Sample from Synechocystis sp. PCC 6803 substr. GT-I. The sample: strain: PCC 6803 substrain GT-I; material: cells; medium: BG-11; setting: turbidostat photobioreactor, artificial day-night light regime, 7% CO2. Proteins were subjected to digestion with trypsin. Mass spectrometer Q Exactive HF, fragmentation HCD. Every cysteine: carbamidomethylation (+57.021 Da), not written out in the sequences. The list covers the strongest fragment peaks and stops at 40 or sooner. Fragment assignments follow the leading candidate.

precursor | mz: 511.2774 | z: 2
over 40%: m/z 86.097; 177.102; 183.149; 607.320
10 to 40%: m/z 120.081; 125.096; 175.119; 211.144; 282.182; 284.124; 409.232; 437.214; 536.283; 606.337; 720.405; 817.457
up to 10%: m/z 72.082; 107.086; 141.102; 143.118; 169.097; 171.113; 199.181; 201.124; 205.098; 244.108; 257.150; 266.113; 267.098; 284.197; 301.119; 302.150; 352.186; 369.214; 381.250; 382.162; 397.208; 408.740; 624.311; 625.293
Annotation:
175.119 → y(1)
437.214 → y(3)
536.283 → y(4)
607.320 → y(5)
720.405 → y(6)
817.457 → y(7)
409.232 → y(7)²⁺
205.098 → b(2)
302.150 → b(3)
177.102 → a(2)
143.118 → AV-CO internal
171.113 → AV internal
183.149 → PI-CO internal
211.144 → PI internal
282.182 → PIA internal
284.197 → IAV internal
381.250 → PIAV internal
72.082 → imm. V
86.097 → imm. L/I
120.081 → imm. F
Hits: {"GFPIAVFN(+0.98)R": 0.98}
Mods: deamidation on N8
Share of listed intensity explained: 80%
Protein match: 6-phosphogluconate dehydrogenase, decarboxylating (gnd, P52208)
Position in protein: 33-41
Taxon: Synechocystis sp.
Order taken from the database: G1-F2, F7-N8